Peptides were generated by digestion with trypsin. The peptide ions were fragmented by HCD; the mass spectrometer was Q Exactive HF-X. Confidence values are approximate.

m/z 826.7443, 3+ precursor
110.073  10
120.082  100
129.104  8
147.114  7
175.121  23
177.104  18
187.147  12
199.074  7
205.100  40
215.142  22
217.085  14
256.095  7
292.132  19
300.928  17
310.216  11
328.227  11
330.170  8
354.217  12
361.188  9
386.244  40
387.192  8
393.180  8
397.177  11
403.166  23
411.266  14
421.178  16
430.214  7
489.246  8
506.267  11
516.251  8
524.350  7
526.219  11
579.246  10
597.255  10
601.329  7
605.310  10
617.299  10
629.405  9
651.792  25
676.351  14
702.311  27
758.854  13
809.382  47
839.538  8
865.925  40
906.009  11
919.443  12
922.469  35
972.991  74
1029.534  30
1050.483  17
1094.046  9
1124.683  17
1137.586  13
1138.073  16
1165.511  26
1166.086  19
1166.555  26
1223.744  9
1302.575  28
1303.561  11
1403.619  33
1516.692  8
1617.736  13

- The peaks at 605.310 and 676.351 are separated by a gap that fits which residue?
  A gap of 71.041 fits alanine (A), residue mass 71.037.

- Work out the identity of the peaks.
  175.121 -> y1, 361.188 -> y3, 605.310 -> y5, 676.351 -> y6, 919.443 -> y8, 1050.483 -> y9, 1165.511 -> y10, 1302.575 -> y11, 651.792 -> y11(2+), 1403.619 -> y12, 702.311 -> y12(2+), 1516.692 -> y13, 758.854 -> y13(2+), 1617.736 -> y14, 809.382 -> y14(2+), 865.925 -> y15(2+), 922.469 -> y16(2+), 972.991 -> y17(2+), 1029.534 -> y18(2+), 1094.046 -> y19(2+), 1137.586 -> y20(2+), 1166.086 -> y21(2+), 205.100 -> b2, 292.132 -> b3, 421.178 -> b4, 330.170 -> y6-NH3(2+), 403.166 -> b4-H2O, 516.251 -> b5-H2O, 617.299 -> b6-H2O, 177.104 -> a2, 393.180 -> a4, 187.147 -> int LT-CO, 199.074 -> int SE-H2O, 215.142 -> int LT, 217.085 -> int SE, 310.216 -> int LTL-H2O, 328.227 -> int LTL, 387.192 -> int GSEL, 110.073 -> immonium H, 120.082 -> immonium F

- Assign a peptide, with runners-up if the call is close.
  FGSELTLITITHDMNEAMLADR
Certainty: 0.90
Alternative assignments: none
Probably mixed in: AGLGMVDGIVQLIPAAK, 2+, precursor 826.98. Ions: 147.114 -> y1, 386.244 -> y4, 430.214 -> b5, 1124.683 -> y11, 1223.744 -> y12